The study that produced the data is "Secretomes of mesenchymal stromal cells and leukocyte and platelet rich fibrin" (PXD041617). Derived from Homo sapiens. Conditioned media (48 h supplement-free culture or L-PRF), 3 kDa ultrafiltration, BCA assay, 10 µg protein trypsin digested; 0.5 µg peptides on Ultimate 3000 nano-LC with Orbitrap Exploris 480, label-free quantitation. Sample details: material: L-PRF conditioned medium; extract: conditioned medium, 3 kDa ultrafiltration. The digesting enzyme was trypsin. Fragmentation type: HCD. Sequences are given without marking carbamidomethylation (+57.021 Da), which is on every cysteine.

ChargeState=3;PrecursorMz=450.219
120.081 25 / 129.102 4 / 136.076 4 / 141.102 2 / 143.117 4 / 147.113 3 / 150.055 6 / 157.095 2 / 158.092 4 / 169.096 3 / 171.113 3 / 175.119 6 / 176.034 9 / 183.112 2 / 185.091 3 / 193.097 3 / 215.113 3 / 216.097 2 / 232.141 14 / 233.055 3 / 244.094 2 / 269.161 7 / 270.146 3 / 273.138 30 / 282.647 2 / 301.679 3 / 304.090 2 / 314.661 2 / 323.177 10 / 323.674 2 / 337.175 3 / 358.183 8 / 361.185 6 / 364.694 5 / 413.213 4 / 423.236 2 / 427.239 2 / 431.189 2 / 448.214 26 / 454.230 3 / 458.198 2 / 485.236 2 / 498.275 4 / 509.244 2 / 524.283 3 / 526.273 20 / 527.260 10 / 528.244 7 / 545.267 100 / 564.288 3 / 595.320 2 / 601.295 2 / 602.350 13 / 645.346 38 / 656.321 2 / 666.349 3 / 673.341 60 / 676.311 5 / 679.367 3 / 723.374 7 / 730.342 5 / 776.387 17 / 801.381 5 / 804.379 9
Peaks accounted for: 175.119 (y1), 232.141 (y2), 361.185 (y3), 448.214 (y4), 545.267 (y5), 273.138 (y5²⁺), 676.311 (y6), 358.183 (b3), 526.273 (b5), 673.341 (b6), 337.175 (b6²⁺), 804.379 (b7), 158.092 (y1-NH3), 215.113 (y2-NH3), 431.189 (y4-NH3), 216.097 (y4-NH3²⁺), 527.260 (y5-H2O), 528.244 (y5-NH3), 509.244 (b5-NH3), 656.321 (b6-NH3), 498.275 (a5), 645.346 (a6), 776.387 (a7), 141.102 (internal-PA-CO), 169.096 (internal-PA), 185.091 (internal-PS), 120.081 (immonium F)
Rank 1: SNRPAFMPSEGR [99%]
Theoretical neutral mass: 1347.6354 Da
Bonds covered: 8 of 11
From protein: Alpha-actinin-1 (ACTN1, P12814)
Measured neutral mass: 1347.635 Da
Specificity: one end was not made by the enzyme
Order not fixed by the main ion series: S1-R3, P4-A5